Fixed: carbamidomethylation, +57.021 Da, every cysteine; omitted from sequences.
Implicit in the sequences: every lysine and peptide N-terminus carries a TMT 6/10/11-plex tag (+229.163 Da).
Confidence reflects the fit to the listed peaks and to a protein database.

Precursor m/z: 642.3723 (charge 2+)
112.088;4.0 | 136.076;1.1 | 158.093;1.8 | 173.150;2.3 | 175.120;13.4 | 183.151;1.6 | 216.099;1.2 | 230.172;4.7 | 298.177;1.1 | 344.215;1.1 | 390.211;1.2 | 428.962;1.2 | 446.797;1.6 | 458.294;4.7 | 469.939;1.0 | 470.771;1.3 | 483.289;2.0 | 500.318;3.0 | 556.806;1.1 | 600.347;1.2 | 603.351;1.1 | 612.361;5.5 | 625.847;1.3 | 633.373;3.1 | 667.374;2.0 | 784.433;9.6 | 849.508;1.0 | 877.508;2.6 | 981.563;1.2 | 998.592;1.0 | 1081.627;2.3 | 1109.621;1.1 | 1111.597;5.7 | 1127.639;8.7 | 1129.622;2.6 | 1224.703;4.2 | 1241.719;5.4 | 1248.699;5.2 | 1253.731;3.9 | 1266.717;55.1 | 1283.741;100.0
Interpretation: NRPSPISQR
Estimated probability: 0.99
Monoisotopic mass: 1282.7309 Da; Share of listed intensity explained: 56%; Protein: Transcription termination/antitermination protein NusG (nusG, Q0K601); Protein's organism: Cupriavidus necator; Stretches of unproven order: P3-S4, P5-I6
Peak assignments:
112.088;4.0 (Imm-R-17) | 136.076;1.1 (none) | 158.093;1.8 (y1-17) | 173.150;2.3 (none) | 175.120;13.4 (y1) | 183.151;1.6 (none) | 216.099;1.2 (none) | 230.172;4.7 (tag ion) | 298.177;1.1 (none) | 344.215;1.1 (b1) | 390.211;1.2 (y3) | 428.962;1.2 (none) | 446.797;1.6 (none) | 458.294;4.7 (none) | 469.939;1.0 (none) | 470.771;1.3 (y8(2+)) | 483.289;2.0 (b2-17) | 500.318;3.0 (b2) | 556.806;1.1 (none) | 600.347;1.2 (y5) | 603.351;1.1 (none) | 612.361;5.5 (none) | 625.847;1.3 (none) | 633.373;3.1 (precursor-18(2+)) | 667.374;2.0 (b4-17) | 784.433;9.6 (y7) | 849.508;1.0 (none) | 877.508;2.6 (b6-17) | 981.563;1.2 (b7) | 998.592;1.0 (none) | 1081.627;2.3 (none) | 1109.621;1.1 (b8) | 1111.597;5.7 (none) | 1127.639;8.7 (none) | 1129.622;2.6 (none) | 1224.703;4.2 (none) | 1241.719;5.4 (none) | 1248.699;5.2 (none) | 1253.731;3.9 (none) | 1266.717;55.1 (none) | 1283.741;100.0 (precursor)

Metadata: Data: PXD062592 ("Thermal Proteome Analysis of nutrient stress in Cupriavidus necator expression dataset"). The biological source of the sample is Cupriavidus necator H16. Conditions of this sample: strain: H16; material: cells. The digesting enzyme was trypsin. What were the spectra measured on? Q Exactive. Fragment peaks have been charge-reduced to 1+ wherever their charge could be determined.